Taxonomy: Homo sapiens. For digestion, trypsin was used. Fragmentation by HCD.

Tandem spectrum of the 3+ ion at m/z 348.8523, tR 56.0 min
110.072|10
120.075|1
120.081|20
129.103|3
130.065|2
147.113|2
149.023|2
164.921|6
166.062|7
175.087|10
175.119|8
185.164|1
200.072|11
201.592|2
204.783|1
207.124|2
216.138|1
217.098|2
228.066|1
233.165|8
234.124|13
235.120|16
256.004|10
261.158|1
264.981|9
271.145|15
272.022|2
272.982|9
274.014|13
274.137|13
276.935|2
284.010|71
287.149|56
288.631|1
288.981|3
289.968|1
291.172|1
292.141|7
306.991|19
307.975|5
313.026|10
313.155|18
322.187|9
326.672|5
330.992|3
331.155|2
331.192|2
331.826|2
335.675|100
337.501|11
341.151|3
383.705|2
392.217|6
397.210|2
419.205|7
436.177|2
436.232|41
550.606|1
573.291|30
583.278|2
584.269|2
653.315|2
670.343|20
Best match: NFLPHNFR [0.99]
Modifications: none | Molecular formula: C49H69N15O11 | Error: +4.8 ppm | Share of listed intensity explained: 54% | Species: Homo sapiens
Fragment matches: 110.072 -> H immonium | 120.081 -> F immonium | 175.119 -> y1+ | 207.124 -> int. PH-CO | 233.165 -> int. FL-CO | 234.124 -> a2+ | 235.120 -> int. PH | 261.158 -> int. FL | 287.149 -> y4++ | 322.187 -> y2+ | 335.675 -> y5++ | 383.705 -> y6-NH3++ | 392.217 -> y6++ | 419.205 -> y3-NH3+ | 436.232 -> y3+ | 573.291 -> y4+ | 653.315 -> y5-NH3+ | 670.343 -> y5+